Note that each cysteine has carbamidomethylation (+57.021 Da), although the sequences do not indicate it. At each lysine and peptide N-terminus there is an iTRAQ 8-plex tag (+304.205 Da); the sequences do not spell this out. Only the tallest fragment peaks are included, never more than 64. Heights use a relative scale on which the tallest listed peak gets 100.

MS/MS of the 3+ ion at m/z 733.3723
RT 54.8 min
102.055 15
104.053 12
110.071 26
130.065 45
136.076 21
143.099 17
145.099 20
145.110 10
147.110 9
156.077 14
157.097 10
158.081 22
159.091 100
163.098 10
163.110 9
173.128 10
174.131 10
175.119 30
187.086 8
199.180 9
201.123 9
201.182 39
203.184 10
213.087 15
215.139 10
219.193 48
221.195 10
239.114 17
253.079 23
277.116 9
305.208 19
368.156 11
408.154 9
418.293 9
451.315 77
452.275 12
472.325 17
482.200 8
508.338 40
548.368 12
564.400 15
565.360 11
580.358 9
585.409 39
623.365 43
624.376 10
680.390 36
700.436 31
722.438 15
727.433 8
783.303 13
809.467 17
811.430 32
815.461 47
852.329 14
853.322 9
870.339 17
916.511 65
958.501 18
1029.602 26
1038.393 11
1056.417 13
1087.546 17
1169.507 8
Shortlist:
#1 FLN[Deamidated]MFESNTSVDGK: 90%
Modifications: deamidation on N3 | Calculated monoisotopic mass: 2197.1186 Da | Matched intensity: 26% | Bonds covered: 11 of 13 | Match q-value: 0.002 | Protein match: Crustacean calcium-binding protein 23 (C7M84_003730, A0A3R7QTG8) | Neutral mass: 2197.095 Da | Order taken from the database: S7-T9
Fragment annotation:
  102.055 E immonium
  104.053 M immonium
  451.315 y1
  452.275 b1
  508.338 y2
  565.360 b2
  623.365 y3
  680.390 b3
  722.438 y4
  809.467 y5
  811.430 b4
  958.501 b5
  1087.546 b6

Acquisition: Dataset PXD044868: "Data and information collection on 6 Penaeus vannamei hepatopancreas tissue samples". Species of origin: Penaeus vannamei. Sample details: material: hepatopancreas; treatment: white spot syndrome virus infection; time: 12 h post infection. Enzyme: trypsin. Spectrometer: Q Exactive HF.